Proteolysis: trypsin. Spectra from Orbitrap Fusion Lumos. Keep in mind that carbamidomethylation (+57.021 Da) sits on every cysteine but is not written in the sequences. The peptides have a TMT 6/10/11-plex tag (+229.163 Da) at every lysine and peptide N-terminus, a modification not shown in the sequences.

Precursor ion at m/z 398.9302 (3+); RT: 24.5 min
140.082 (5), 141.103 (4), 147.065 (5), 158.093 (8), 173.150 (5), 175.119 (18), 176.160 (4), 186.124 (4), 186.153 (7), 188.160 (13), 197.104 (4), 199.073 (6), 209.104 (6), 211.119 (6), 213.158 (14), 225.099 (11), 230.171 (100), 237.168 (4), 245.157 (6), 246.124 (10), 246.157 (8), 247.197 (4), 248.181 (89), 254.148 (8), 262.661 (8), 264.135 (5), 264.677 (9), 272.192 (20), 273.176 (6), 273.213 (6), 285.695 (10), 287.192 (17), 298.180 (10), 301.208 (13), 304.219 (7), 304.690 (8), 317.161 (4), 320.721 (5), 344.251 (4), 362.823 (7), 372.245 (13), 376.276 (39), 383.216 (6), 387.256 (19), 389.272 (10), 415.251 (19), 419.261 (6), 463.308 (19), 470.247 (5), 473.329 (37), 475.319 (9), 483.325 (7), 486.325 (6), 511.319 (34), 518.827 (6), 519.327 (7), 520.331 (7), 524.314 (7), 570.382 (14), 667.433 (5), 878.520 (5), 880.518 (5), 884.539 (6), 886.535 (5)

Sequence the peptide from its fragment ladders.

The precursor m/z of 398.9302 at charge 3+ translates to a neutral mass of 1193.769 Da.

y series read C-terminus first; origin at water plus a proton (19.018):
y1 376.276: +357.258 = K(+229.16)
y2 473.329: +97.053 = P
y3 570.382: +97.053 = P
y4 667.433: +97.051 = P
Spacing between the final y ion and MH+: 527.34 = an unresolved gap

b-ion series, N-terminus onward, starting at 1.007 (a proton):
b1 301.208: +300.201 = A with the terminal +229.16
b2 372.245: +71.037 = A

b 372.245 plus y 667.433 differs from the neutral mass plus two protons by 156.11 = R

Result: AARPPPK, 1193.765 Da (calculated).

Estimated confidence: confident, 99%
Ions assigned: 230.171 is intact tag, 376.276 is y(1), 473.329 is y(2), 511.319 is b(3)-NH3, 570.382 is y(3), 301.208 is b(1), 372.245 is b(2), 285.695 is y(3)(2+), 264.677 is b(3)(2+), 304.690 is b(4)-NH3(2+), 273.213 is a(1), 667.433 is y(4), 344.251 is a(2), 237.168 is y(2)(2+)